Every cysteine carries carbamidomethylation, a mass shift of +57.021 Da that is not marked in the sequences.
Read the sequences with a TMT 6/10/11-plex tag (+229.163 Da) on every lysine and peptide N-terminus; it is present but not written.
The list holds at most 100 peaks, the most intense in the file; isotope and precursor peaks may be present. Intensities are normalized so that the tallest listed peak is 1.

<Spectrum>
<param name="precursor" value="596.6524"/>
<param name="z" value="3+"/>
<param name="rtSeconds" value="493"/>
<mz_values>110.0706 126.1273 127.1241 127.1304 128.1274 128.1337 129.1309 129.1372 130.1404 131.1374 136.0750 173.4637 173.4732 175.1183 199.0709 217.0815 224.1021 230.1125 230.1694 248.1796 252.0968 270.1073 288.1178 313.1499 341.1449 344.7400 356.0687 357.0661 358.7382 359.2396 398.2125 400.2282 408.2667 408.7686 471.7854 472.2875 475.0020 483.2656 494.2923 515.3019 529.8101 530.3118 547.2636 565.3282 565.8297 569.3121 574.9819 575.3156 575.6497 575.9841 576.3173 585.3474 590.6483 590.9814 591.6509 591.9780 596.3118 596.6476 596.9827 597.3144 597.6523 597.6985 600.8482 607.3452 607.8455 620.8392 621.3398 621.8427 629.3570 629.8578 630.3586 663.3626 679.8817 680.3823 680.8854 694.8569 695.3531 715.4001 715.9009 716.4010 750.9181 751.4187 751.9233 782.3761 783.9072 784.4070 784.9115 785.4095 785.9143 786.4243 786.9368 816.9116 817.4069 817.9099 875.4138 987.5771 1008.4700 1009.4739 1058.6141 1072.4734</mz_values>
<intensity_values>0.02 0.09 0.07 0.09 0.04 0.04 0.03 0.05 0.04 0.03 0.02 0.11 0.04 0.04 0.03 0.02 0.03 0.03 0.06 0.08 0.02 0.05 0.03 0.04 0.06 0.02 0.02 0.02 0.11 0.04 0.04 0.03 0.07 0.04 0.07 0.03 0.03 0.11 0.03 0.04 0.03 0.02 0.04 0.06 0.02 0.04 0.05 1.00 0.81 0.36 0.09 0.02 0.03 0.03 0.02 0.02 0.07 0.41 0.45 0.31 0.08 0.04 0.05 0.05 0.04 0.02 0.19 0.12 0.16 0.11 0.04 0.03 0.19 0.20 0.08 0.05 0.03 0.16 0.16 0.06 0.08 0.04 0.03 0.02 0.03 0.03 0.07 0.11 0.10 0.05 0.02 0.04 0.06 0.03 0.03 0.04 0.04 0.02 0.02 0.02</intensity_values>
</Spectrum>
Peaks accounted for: y1 = 175.12, y4 = 400.23, y5 = 547.26, y10 = 1072.47, b2^2 = 358.74, b4^2 = 471.79, b5^2 = 515.30, b7^2 = 621.34, b8^2 = 694.86, y5-CH4SO = 483.27, y8-CH4SO = 782.38, y10-CH4SO = 1008.47, precursor-CH4SO^3 = 575.32, precursor-H2O^3 = 590.65, precursor^3 = 596.65, intact tag = 230.17, reporter ion = 126.13, reporter ion = 127.12, reporter ion = 127.13, reporter ion = 128.13, reporter ion = 128.13, reporter ion = 129.13, reporter ion = 129.14, reporter ion = 130.14, reporter ion = 131.14, b2^2 iso1 = 359.24, b4^2 iso1 = 472.29, precursor-CH4SO^3 iso1 = 575.65, precursor-CH4SO^3 iso2 = 575.98, precursor-CH4SO^3 iso3 = 576.32, precursor-H2O^3 iso1 = 590.98, precursor^3 iso1 = 596.98, precursor^3 iso2 = 597.31, precursor^3 iso3 = 597.65, b7^2 iso1 = 621.84, b8^2 iso1 = 695.35, y10-CH4SO iso1 = 1009.47
Peptide call: KEPESPDM(ox)PAGR (prob. 0.90)
Monoisotopic mass: 1786.9289 Da | Precursor error: +3.6 ppm | Bonds covered: 6 of 11 | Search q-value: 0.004 | From protein: Uncharacterized protein (CTHT_0023170, G0S4Q6) | Residues: 101-112 | Neutral mass: 1786.935 Da | Order not shown by the fragments: K1-E2, P3-E4, P6-D7, P9-G11

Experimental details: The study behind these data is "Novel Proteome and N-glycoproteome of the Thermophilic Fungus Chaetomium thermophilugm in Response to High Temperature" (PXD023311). Organism: Thermochaetoides thermophila. Experimental condition: strain: CGMCC 3.17990; material: mycelium; medium: CCM medium; time: 3 days growth; temperature: 30, 50 and 55 °C mixed in one TMT set; fraction: 5. Digestion was done with trypsin. The fragmentation method was HCD, and the measurements were made on Q Exactive Plus.